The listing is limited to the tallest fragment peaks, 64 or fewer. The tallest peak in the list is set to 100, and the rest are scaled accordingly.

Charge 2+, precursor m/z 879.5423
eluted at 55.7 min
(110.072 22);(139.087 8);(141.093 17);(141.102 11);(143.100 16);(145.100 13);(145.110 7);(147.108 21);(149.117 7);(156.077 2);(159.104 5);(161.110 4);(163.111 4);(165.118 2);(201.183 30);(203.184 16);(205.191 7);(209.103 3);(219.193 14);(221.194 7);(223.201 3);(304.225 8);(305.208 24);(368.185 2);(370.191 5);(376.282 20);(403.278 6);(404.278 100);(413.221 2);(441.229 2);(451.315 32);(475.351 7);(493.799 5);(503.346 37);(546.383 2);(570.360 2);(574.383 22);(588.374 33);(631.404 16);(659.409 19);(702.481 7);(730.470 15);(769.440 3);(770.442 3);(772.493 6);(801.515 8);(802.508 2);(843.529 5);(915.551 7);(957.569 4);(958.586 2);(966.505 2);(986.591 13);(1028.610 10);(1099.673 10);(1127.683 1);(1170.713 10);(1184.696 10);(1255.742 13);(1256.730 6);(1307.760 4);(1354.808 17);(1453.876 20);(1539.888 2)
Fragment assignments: imm(H) at 110.07 | internal AH at 209.10 | cleaved tag at 305.21 | a1 at 376.28 | b1 at 404.28 | y1 at 451.32 | a2 at 475.35 | b2 at 503.35 | a3 at 546.38 | y2-H2O at 570.36 | b3 at 574.38 | y2 at 588.37 | b4 at 631.40 | y3 at 659.41 | a5 at 702.48 | b5 at 730.47 | y4 at 772.49 | b6 at 801.52 | y5 at 843.53 | b7 at 915.55 | y6 at 957.57 | a8 at 958.59 | b8 at 986.59 | y7 at 1028.61 | b9 at 1099.67 | y8 at 1127.68 | b10 at 1170.71 | y9 at 1184.70 | y10 at 1255.74 | b11 at 1307.76 | y11 at 1354.81
Ranked matches:
#1 (+304.21)-VVAGVANALAHK(+304.21) (confidence 99%)
Theoretical neutral mass: 1757.0773 Da
Precursor mass error: -4.1 ppm
Bond coverage: 11 of 11

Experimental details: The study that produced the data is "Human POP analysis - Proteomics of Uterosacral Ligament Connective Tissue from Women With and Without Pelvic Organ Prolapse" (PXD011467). Taxonomy: Homo sapiens. Sample details: material: uterosacral ligament connective tissue. enzyme=trypsin. Analysis was carried out on Q Exactive.